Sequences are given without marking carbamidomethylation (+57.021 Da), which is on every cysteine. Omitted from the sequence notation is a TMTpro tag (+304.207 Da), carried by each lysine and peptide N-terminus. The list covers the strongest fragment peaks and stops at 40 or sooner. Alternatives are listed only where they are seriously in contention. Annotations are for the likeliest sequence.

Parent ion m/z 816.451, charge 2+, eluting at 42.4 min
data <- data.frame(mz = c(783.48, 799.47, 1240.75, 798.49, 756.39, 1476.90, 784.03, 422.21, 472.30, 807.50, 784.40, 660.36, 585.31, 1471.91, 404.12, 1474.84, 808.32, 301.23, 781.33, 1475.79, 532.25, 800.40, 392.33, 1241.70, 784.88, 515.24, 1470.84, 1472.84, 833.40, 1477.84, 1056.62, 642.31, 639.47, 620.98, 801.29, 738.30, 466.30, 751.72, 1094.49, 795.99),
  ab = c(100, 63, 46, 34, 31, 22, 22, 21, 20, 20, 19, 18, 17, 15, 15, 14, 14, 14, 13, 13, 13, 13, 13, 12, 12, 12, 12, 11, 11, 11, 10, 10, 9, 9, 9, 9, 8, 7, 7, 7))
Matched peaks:
y3 +TSK	639.47
y4 +C	799.47
y7 +GTV	1056.62
y9 +PS	1240.75
y9^2	620.98
b1 +S	392.33
b6	833.40
b8 +CT	1094.49
precursor-H2O^2	807.50
y4+i	800.40
y9+i	1241.70
ID: SPSGTVCTSK - high, 98%
Cleavages seen: 5 of 9
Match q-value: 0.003
Neutral mass: 1630.887 Da

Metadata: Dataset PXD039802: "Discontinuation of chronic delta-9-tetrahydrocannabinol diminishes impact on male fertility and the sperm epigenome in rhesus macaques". Sampled organism(s): Macaca mulatta. Recorded for this sample: run type: fraction series; material: seminal fluid; mixed conditions: pre-THC, moderate THC, heavy THC and post-discontinuation samples plus pooled reference. Protease for the digest: trypsin. Run on Orbitrap Fusion. Low-resolution MS/MS; allow 0.5 m/z on fragment masses.